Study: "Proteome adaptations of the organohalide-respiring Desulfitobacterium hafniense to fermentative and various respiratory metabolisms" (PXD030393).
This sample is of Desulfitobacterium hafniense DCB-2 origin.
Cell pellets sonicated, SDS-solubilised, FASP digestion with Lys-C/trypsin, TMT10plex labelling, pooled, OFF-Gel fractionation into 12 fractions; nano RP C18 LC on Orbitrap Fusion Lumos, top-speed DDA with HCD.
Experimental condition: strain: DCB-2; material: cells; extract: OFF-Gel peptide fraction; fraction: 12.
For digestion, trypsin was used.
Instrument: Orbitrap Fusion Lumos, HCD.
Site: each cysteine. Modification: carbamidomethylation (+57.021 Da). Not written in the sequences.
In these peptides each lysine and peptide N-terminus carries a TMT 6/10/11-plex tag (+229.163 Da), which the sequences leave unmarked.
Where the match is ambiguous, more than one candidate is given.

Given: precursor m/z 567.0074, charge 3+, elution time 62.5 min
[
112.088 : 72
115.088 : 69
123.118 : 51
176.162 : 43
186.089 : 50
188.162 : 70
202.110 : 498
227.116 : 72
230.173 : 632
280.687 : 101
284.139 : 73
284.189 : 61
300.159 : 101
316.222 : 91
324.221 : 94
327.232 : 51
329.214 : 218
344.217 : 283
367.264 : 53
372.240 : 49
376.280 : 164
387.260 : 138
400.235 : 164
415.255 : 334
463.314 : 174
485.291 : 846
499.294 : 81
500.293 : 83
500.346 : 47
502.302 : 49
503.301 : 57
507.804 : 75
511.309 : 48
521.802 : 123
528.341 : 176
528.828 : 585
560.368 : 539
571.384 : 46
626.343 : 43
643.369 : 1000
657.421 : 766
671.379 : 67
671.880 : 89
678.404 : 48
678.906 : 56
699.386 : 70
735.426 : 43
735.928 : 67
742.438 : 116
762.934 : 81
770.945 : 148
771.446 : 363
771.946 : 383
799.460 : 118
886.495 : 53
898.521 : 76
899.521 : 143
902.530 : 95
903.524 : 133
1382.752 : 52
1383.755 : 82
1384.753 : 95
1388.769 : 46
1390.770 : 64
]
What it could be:
1. NALDVGSRPPSK (99%)
Modifications: only the fixed ones
Precursor error: +10.2 ppm
Cleavages seen: 11 of 11
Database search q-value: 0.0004
Source protein: NADPH-dependent FMN reductase (Dhaf_2303, B8FTA0)
Protein positions: 91-102
Species: Desulfitobacterium hafniense
Annotated peaks: 112.088 imm. R-NH3, 230.173 tag ion, 280.687 y3++, 300.159 internal-ALD, 316.222 a1+, 329.214 y4++, 344.217 b1+, 376.280 y1+, 387.260 a2+, 400.235 internal-VGSR, 415.255 b2+, 463.314 y2+, 500.346 a3+, 511.309 b3-NH3+, 521.802 b8++, 528.341 b3+, 528.828 y8++, 560.368 y3+, 626.343 b4-NH3+, 643.369 b4+, 657.421 y4+, 678.404 y11++, 678.906 y11++ M+1, 742.438 b5+, 799.460 b6+, 886.495 b7+